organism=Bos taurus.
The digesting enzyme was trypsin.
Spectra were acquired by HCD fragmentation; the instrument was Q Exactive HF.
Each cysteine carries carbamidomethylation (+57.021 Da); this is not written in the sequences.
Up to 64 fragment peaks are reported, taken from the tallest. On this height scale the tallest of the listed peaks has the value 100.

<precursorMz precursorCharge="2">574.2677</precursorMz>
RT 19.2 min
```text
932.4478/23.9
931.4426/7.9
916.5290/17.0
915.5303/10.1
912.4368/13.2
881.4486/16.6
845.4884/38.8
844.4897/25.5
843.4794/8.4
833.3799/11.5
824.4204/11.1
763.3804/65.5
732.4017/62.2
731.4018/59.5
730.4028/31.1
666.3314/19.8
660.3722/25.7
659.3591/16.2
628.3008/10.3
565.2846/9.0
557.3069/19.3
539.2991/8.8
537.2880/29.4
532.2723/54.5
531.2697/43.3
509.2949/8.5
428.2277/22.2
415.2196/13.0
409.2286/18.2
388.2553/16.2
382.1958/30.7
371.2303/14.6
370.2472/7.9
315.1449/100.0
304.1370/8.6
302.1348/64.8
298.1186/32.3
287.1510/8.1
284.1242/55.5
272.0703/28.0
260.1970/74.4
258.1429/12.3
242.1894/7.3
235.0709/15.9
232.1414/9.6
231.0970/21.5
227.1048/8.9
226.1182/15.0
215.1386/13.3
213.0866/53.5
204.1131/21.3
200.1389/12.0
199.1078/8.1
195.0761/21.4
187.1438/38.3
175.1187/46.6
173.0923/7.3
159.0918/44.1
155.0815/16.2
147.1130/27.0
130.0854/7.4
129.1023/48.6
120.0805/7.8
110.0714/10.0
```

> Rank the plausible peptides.
[-17.0265]-QCLPEGAPHR - very strong

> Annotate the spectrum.
175.1187 -> y1, 409.2286 -> y3, 537.2880 -> y5, 666.3314 -> y6, 763.3804 -> y7, 382.1958 -> y7(2+), 272.0703 -> b2, 110.0714 -> imm. H

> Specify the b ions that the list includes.
b2.

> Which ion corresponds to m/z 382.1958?
The m/z 382.1958 peak is y7(2+), meaning the last 7 residues (PEGAPHR), charge 2+.

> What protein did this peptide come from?
Nidogen-2 (NID2, A7E306), residues 531 to 540.